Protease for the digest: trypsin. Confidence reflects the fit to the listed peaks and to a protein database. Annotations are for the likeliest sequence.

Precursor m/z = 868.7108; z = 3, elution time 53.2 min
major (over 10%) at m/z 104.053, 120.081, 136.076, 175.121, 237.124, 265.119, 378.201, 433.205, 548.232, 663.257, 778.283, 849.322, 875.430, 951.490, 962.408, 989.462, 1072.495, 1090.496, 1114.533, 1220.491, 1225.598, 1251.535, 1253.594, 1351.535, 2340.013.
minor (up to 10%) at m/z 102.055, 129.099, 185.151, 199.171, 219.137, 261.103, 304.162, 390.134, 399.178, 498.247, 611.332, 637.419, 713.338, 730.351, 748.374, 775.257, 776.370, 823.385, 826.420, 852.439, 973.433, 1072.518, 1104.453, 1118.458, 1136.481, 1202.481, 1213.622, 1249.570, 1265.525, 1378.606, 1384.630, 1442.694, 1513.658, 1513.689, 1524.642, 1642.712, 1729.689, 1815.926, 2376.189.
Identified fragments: 175.12 y1+ +R, 304.16 y2+ +E, 433.21 y3+ +E, 548.23 y4+ +D, 663.26 y5+ +D, 778.28 y6+ +D, 849.32 y7+ +A, 962.41 y8+ +L, 1220.49 y10+ +EE, 1351.54 y11+ +M, 1729.69 y14+ +SQY, 2340.01 y20+, 265.12 b2+ +TY, 378.20 b3+ +I, 776.37 b7+, 1253.59 b11+, 1384.63 b12+ +M, 1513.69 b13+ +E, 1642.71 b14+ +E, 1202.48 y10-H2O+, 1072.52 b10-H2O+, 237.12 a2+, 748.37 a7+, 1225.60 a11+, 390.13 internal MEE, 399.18 internal FGGH, 102.06 imm. E, 104.05 imm. M, 120.08 imm. F, 136.08 imm. Y
Possible peptides:
#1 TYIFGGHVSQYMEELADDDEER - 0.99
PTMs: none
Chemical formula: C112H162N28O42S
Calculated mass: 2603.1122 Da
Bond coverage: 15 of 21
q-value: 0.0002
Residues whose order the peaks leave open: T1-Y2, F4-H7, S9-Y11